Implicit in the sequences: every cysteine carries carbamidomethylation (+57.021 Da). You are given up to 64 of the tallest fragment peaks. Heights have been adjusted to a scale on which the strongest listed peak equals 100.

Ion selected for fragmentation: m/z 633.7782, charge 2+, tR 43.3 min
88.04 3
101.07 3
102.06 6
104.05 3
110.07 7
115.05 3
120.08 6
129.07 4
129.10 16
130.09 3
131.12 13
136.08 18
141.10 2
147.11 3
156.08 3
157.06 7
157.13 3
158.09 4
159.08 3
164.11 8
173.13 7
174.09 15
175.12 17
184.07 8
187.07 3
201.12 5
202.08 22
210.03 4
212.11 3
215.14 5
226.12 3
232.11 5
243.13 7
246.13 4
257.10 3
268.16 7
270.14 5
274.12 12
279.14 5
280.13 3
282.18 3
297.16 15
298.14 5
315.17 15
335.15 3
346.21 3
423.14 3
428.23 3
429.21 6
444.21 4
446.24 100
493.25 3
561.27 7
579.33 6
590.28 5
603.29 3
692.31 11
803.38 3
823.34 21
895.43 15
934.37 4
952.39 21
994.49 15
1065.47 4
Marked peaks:
88.04,immonium D
102.06,immonium E
104.05,immonium M
158.09,y1-NH3
173.13,int SI-CO
174.09,a2
175.12,y1
184.07,b2-H2O
201.12,int SI
202.08,b2
215.14,int IE-CO
243.13,int IE
297.16,b3-H2O
298.14,b3-NH3
315.17,b3
428.23,y4-H2O
429.21,y4-NH3
444.21,b4
446.24,y4
561.27,y5
692.31,y6
823.34,y7
934.37,y8-H2O
952.39,y8
1065.47,y9
Peptide matches:
1. NSIEMMDPSSR	confident
PTMs: none
Chemical formula: C49H83N15O20S2
Theoretical neutral mass: 1265.5380 Da
Protein match: RNA recognition motif-containing protein (BN1205_006980, B6KTZ8)
Taxon: Toxoplasma gondii
Precursor neutral mass: 1265.542 Da
Order not shown by the fragments: N1-S2, P8-S10

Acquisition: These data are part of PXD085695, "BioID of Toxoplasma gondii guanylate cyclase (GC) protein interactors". Species: Toxoplasma gondii RH. The study looks for proteins that interact with the Toxoplasma gondii guanylate cyclase (GC) complex using BioID proximity labeling. Tachyzoites expressing endogenously tagged GC-BirA-3HA and parental untagged tachyzoites were labeled with biotin, and biotinylated proteins were captured on streptavidin beads and identified by LC-MS/MS, with two biological replicates per line. Recorded for this sample: strain: RH; material: tachyzoites (purified from human foreskin fibroblasts); treatment: biotin 160 µM; time: 18 h; medium: D10 medium on human foreskin fibroblasts; extract: streptavidin pull-down of biotinylated proteins, on-bead trypsin digest. The digest was prepared with trypsin. Source instrument: Q Exactive.